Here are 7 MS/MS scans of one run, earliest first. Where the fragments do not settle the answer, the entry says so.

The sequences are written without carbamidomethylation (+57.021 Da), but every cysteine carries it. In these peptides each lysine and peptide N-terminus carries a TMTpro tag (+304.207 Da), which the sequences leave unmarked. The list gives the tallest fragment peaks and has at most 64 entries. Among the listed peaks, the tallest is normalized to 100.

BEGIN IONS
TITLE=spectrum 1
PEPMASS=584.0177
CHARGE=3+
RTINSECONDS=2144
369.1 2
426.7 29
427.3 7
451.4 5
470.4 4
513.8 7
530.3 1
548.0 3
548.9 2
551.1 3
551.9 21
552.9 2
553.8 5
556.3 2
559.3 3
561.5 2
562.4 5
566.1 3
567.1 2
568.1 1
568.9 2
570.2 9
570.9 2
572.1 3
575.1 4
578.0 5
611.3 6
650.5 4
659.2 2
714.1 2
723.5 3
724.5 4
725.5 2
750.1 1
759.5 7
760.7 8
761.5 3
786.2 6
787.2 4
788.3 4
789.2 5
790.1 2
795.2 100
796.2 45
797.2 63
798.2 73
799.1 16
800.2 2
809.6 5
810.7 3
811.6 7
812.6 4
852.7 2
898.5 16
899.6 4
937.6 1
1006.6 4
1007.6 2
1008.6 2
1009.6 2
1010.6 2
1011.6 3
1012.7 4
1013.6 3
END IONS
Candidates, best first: {"KDSSLCK": "90%"}
Assignments: y1 (451.4) | y2 (611.3) | y3 (724.5) | y4 (811.6) | y5 (898.5) | b2^2+ (426.7) | b5^2+ (570.2) | y3 iso1 (725.5) | y4 iso1 (812.6) | y5 iso1 (899.6)

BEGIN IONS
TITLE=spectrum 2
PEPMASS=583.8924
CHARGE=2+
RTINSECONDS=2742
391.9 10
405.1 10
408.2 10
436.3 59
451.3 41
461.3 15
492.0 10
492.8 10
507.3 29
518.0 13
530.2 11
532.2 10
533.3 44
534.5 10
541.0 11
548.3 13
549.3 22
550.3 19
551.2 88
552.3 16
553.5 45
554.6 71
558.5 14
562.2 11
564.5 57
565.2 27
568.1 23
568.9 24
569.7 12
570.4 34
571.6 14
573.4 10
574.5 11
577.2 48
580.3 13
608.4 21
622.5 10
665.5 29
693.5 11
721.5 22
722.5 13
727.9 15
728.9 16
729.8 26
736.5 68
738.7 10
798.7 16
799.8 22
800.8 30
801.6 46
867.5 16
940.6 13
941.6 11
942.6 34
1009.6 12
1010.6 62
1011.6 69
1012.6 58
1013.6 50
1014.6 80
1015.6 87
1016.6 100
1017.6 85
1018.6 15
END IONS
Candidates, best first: unidentified

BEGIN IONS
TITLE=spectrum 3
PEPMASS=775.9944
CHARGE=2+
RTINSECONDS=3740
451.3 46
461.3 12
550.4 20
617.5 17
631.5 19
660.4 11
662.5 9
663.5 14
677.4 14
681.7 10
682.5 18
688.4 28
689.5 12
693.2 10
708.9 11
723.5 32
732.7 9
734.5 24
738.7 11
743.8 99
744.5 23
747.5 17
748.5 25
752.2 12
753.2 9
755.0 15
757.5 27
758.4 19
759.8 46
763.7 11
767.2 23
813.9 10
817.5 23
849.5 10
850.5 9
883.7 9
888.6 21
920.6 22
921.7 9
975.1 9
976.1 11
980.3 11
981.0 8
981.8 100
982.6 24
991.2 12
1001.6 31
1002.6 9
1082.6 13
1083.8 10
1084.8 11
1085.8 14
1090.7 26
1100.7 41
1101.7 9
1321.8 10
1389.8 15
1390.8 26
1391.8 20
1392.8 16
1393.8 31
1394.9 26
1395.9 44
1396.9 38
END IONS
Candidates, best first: {"GVGLGEALVK": "99%"}
Assignments: y1 (451.3) | y2 (550.4) | y3 (663.5) | y4 (734.5) | y6 (920.6) | y8 (1090.7) | b2 (461.3) | b4 (631.5) | b5 (688.4) | b6 (817.5) | b7 (888.6) | b8 (1001.6) | b9 (1100.7) | b9-H2O (1082.6) | parent-H2O^2+ (767.2) | b5 iso1 (689.5) | y6 iso1 (921.7) | b8 iso1 (1002.6) | b9-H2O iso1 (1083.8) | b9 iso1 (1101.7)

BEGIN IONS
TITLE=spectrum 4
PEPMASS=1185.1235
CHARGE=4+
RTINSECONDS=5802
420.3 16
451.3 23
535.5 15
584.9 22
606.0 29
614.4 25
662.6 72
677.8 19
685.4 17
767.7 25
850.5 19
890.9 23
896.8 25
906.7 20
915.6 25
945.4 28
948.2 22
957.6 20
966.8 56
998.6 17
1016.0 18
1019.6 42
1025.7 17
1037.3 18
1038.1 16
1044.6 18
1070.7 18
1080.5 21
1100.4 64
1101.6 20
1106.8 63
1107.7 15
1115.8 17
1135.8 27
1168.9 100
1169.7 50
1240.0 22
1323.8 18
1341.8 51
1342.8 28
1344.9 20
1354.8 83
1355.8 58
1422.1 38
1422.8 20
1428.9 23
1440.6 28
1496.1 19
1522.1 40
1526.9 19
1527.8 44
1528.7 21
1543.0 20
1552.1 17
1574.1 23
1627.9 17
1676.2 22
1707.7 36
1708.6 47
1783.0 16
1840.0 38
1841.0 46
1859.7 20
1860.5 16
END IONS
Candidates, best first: unidentified

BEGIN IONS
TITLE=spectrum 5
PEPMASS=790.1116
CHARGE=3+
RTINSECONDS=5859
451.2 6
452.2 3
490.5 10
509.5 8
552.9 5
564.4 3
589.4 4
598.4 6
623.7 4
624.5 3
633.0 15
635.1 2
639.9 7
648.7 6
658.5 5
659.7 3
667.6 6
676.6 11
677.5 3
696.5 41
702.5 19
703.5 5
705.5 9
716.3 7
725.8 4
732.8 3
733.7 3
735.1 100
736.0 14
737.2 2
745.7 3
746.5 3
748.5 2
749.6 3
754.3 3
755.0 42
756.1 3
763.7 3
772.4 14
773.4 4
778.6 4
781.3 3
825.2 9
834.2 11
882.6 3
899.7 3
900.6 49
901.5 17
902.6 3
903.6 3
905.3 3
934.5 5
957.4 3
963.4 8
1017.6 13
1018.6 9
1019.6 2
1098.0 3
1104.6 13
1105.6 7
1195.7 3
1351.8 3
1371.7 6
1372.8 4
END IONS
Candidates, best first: {"GINLPTPPGLSPGDLDVFVR": "90%"}
Assignments: y6 (748.5) | y9 (1017.6) | y9^2+ (509.5) | y10 (1104.6) | y10^2+ (552.9) | y13 (1371.7) | y14^2+ (735.1) | y16^2+ (834.2) | b3 (589.4) | b4 (702.5) | b6 (900.6) | b10^2+ (633.0) | b11 (1351.8) | b11^2+ (676.6) | y16-H2O^2+ (825.2) | b4 iso1 (703.5) | b6 iso1 (901.5) | y9 iso1 (1018.6) | y10 iso1 (1105.6) | y13 iso1 (1372.8)

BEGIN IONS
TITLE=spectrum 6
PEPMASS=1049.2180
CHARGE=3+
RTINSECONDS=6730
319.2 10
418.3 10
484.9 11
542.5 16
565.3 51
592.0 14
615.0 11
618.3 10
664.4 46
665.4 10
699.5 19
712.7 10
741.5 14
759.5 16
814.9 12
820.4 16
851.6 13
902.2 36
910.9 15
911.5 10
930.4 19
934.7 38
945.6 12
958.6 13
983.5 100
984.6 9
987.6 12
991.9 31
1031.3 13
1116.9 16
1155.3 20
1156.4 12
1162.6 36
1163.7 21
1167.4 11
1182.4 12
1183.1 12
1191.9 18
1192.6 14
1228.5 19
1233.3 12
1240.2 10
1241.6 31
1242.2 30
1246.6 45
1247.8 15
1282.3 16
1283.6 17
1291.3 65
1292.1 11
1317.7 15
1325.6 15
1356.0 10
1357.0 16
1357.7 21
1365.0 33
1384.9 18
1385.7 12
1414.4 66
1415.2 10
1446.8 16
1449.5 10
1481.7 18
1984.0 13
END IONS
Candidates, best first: {"VELLGETSIAECLTYLDNGVVFVGSR": "99%"}
Assignments: y3 (319.2) | y4 (418.3) | y5 (565.3) | y6 (664.4) | y8 (820.4) | y9 (934.7) | y11 (1162.6) | y12 (1325.6) | b4 (759.5) | b6 (945.6) | b9 (1246.6) | b10 (1317.7) | b11 (1446.8) | b14^2+ (910.9) | b15 (1984.0) | b19^2+ (1191.9) | b20^2+ (1241.6) | b21^2+ (1291.3) | b22^2+ (1365.0) | b23^2+ (1414.4) | b4-H2O (741.5) | b13-H2O^2+ (851.6) | b14-H2O^2+ (902.2) | b15-H2O^2+ (983.5) | b19-H2O^2+ (1183.1) | b21-H2O^2+ (1282.3) | a3 (618.3) | y6 iso1 (665.4) | b9 iso1 (1247.8)

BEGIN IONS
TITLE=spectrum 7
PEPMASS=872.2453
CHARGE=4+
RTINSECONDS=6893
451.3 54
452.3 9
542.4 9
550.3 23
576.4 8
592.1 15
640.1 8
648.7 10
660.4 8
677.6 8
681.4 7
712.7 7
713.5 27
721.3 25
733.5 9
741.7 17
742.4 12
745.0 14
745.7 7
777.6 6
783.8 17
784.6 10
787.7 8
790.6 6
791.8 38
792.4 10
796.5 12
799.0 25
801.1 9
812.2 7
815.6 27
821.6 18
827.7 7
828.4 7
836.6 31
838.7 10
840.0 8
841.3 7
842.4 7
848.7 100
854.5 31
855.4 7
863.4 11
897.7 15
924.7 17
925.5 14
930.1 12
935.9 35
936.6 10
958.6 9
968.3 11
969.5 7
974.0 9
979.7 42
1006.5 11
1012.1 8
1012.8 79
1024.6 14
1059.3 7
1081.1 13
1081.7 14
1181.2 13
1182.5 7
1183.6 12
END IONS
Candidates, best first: {"KAETIQADTPALSLIAETVEDMVK": "99%"}
Assignments: y1 (451.3) | y2 (550.3) | y3 (681.4) | y4 (796.5) | y6 (1024.6) | b5^2+ (576.4) | b8^2+ (733.5) | b12^2+ (924.7) | b13^2+ (968.3) | b15^2+ (1081.1) | b17^2+ (1181.2) | y6-H2O (1006.5) | b2-H2O (790.6) | y1 iso1 (452.3)

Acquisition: Taxonomy: Homo sapiens. Sample details: material: retina (macular punch inferior to fovea); mixed in multiplex: post-mortem interval 12 h and 18 h, 7 donors; fraction: high pH fraction 30% acetonitrile. Proteolytic enzyme: trypsin. How were the spectra acquired? On Orbitrap Eclipse, using CID. Expect fragment mass errors of up to 0.5 m/z.